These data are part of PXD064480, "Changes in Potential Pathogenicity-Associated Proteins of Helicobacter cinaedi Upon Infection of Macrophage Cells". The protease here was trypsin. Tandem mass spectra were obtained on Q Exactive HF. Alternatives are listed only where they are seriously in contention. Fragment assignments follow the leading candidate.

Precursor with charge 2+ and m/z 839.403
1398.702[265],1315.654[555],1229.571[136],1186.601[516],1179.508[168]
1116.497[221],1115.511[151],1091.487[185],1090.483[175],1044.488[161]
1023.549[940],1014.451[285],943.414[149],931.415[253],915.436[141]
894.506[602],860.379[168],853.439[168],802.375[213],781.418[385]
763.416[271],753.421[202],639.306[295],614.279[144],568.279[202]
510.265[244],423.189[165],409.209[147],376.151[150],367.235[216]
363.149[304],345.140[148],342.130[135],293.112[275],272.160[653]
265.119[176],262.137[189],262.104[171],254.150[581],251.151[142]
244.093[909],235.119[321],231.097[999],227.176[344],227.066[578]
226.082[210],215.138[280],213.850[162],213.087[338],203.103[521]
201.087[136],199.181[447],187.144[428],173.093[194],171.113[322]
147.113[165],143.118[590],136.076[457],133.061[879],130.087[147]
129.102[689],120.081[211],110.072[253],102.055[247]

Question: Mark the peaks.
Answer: 133.06: y1 +N, 262.10: y2 +E, 363.15: y3 +T, 171.11: b2 +GI, 272.16: b3 +T, 781.42: b8, 894.51: b9 +I, 1023.55: b10 +E, 1186.60: b11 +Y, 1315.65: b12 +E, 244.09: y2-H2O, 345.14: y3-H2O, 802.38: y14-NH3²⁺, 254.15: b3-H2O, 367.24: b4-H2O, 763.42: b8-H2O, 1398.70: b13-H2O, 143.12: a2, 753.42: a8, 173.09: AT internal, 187.14: IT-CO internal, 203.10: ET-CO internal, 213.09: ET-H2O internal, 215.14: IT internal, 231.10: ET internal, 251.15: HI internal, 265.12: EY-CO internal, 293.11: EY internal, 102.06: immonium E, 110.07: immonium H, 136.08: immonium Y

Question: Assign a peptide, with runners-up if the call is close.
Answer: GITIATSHIEYETEN
Confidence in the match: 0.99
Could also be: n/a

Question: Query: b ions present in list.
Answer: b2, b3, b8, b9, b10, b11 and b12.